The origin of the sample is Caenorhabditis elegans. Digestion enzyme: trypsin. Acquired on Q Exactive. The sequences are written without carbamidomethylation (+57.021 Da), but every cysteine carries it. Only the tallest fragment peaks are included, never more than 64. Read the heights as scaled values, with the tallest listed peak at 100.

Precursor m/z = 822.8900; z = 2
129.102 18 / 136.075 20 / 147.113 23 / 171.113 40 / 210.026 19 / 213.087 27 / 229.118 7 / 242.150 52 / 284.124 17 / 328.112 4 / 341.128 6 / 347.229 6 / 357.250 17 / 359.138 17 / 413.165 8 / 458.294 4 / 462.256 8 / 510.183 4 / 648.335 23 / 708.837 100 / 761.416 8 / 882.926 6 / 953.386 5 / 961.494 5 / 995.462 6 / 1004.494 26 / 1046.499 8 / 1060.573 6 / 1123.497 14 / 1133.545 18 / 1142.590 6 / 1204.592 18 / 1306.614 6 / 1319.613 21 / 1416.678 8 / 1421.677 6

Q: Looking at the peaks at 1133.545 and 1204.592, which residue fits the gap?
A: The residue matching the gap of 71.047 is alanine (A), residue mass 71.037.

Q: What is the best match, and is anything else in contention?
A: IDPDAENELWDSIK
Estimated confidence: 0.99
Runners-up: n/a

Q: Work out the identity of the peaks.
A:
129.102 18 [y1-H2O] / 136.075 20 [none] / 147.113 23 [y1] / 171.113 40 [none] / 210.026 19 [none] / 213.087 27 [int(DP)] / 229.118 7 [b2] / 242.150 52 [none] / 284.124 17 [int(PDA)] / 328.112 4 [int(DPD)] / 341.128 6 [none] / 347.229 6 [y3] / 357.250 17 [none] / 359.138 17 [none] / 413.165 8 [int(PDAE)] / 458.294 4 [none] / 462.256 8 [y4] / 510.183 4 [none] / 648.335 23 [y5] / 708.837 100 [y12++] / 761.416 8 [y6] / 882.926 6 [none] / 953.386 5 [none] / 961.494 5 [none] / 995.462 6 [none] / 1004.494 26 [y8] / 1046.499 8 [none] / 1060.573 6 [none] / 1123.497 14 [none] / 1133.545 18 [y9] / 1142.590 6 [none] / 1204.592 18 [y10] / 1306.614 6 [none] / 1319.613 21 [y11] / 1416.678 8 [y12] / 1421.677 6 [none]

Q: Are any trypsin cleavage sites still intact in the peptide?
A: There are none.

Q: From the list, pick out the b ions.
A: b2.